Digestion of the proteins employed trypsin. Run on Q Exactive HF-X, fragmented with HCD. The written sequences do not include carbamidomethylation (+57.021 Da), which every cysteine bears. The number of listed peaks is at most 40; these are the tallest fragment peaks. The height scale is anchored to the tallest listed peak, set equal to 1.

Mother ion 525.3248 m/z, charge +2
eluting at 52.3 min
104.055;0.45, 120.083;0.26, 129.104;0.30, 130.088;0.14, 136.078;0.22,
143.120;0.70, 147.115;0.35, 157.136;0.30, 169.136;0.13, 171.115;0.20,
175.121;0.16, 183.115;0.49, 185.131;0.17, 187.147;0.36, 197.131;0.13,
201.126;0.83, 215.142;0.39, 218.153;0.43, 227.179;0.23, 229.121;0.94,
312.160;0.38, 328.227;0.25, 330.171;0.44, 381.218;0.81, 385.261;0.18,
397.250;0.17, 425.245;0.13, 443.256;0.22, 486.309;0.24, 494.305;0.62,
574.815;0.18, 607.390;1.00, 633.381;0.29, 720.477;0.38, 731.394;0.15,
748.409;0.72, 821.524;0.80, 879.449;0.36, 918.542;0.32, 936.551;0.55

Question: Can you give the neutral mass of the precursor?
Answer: 1048.635 Da [(m/z − 1.00728) × 2].

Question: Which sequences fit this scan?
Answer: LDTLLLYAK - confident, 99%

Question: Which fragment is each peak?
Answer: y1-H2O at 129.104, y1-NH3 at 130.088, immonium Y at 136.078, y1 at 147.115, int. TL-CO at 187.147, int. TL-H2O at 197.131, a2 at 201.126, int. TL at 215.142, y2 at 218.153, int. LL at 227.179, b2 at 229.121, b3-H2O at 312.160, int. TLL at 328.227, b3 at 330.171, y3 at 381.218, b4-H2O at 425.245, b4 at 443.256, y4 at 494.305, y5 at 607.390, y6 at 720.477, y7 at 821.524, y8-H2O at 918.542, y8 at 936.551

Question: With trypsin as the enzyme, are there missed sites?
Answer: Zero.